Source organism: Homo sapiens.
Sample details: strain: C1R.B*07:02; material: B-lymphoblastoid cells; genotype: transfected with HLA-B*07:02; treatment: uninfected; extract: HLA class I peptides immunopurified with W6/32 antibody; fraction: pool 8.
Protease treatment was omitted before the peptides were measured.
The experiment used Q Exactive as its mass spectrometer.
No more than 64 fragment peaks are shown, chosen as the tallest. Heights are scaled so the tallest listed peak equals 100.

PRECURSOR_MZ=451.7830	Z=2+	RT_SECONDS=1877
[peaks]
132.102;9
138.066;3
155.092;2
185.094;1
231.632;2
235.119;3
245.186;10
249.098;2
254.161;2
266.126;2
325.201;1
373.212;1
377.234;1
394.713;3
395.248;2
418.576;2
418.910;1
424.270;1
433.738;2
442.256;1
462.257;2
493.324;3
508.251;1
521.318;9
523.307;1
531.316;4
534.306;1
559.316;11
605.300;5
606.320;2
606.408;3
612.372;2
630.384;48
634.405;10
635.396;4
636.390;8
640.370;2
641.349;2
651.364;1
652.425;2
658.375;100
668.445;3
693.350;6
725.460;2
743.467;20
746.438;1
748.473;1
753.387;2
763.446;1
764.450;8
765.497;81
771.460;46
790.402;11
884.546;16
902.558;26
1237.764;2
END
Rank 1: HPRAPVLL
Posterior probability: 99%
Mods: none
Molecular formula: C42H71N13O9
Precursor error: +1.9 ppm
Explained intensity: 79%
Cleavages seen: 6 of 7
From protein: Angio-associated migratory cell protein (AAMP, Q13685)
Position in protein: 183-190
Protein's organism: Homo sapiens
Neutral mass: 901.551 Da
Peak identities: 132.102 = y1, 231.632 = b4++, 235.119 = b2, 245.186 = y2, 254.161 = internal PR, 373.212 = b3-H2O, 377.234 = b7-H2O++, 462.257 = b4, 521.318 = internal PRAPV, 531.316 = a5, 559.316 = b5, 630.384 = a6, 634.405 = internal PRAPVL, 640.370 = b6-H2O, 641.349 = b6-NH3, 658.375 = b6, 668.445 = y6, 743.467 = a7, 748.473 = y7-NH3, 765.497 = y7, 771.460 = b7, 902.558 = precursor